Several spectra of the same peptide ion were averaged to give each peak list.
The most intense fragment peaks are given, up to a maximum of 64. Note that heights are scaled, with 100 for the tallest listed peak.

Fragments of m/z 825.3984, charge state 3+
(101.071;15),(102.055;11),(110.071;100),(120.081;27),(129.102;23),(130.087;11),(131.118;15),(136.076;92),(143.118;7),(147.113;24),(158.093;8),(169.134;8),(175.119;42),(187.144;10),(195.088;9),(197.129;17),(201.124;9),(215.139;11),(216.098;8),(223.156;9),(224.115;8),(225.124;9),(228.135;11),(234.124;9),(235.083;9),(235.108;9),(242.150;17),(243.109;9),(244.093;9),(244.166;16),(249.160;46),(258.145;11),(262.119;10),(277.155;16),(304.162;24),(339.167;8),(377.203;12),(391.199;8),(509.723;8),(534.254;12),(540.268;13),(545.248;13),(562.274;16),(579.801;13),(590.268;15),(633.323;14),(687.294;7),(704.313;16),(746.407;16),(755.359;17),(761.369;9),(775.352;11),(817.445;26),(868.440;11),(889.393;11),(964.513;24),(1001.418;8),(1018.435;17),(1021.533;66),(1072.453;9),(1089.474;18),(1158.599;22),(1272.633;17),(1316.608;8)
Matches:
#1 Q[Gln->pyro-Glu]INNHNANEAINHGFALVTEER (confidence 0.99)
Mods: cyclisation to pyroglutamate on Q1 | Monoisotopic mass: 2473.1734 Da | Intensity explained: 57% | From protein: Galactose/methyl galactoside import ATP-binding protein MglA (mglA, P0AAG8) | Residues: 326-347 | Organism: Escherichia coli | Residues whose order the peaks leave open: Q1-I2, N4-H5, T19-E20
Fragment assignments: 110.071 -> immonium H; 1021.533 -> y9; 175.119 -> y1; 120.081 -> immonium F; 817.445 -> y7; 304.162 -> y2; 964.513 -> y8; 1158.599 -> y10; 1089.474 -> b10; 197.129 -> a2; 1272.633 -> y11; 1018.435 -> b9; 704.313 -> b6; 746.407 -> y6; 562.274 -> a5; 590.268 -> b5; 633.323 -> y5; 579.801 -> y10^2; 534.254 -> y4; 889.393 -> b8; 775.352 -> b7; 102.055 -> immonium E; 228.135 -> internal IN; 225.124 -> b2; 195.088 -> internal HG; 201.124 -> internal VT; 1072.453 -> b10-NH3; 244.093 -> internal NE; 339.167 -> b3; 1316.608 -> b12; 158.093 -> y1-NH3; 216.098 -> internal NE-CO; 509.723 -> b9^2; 1001.418 -> b9-NH3

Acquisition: Sample from Escherichia coli. Fragmentation: HCD.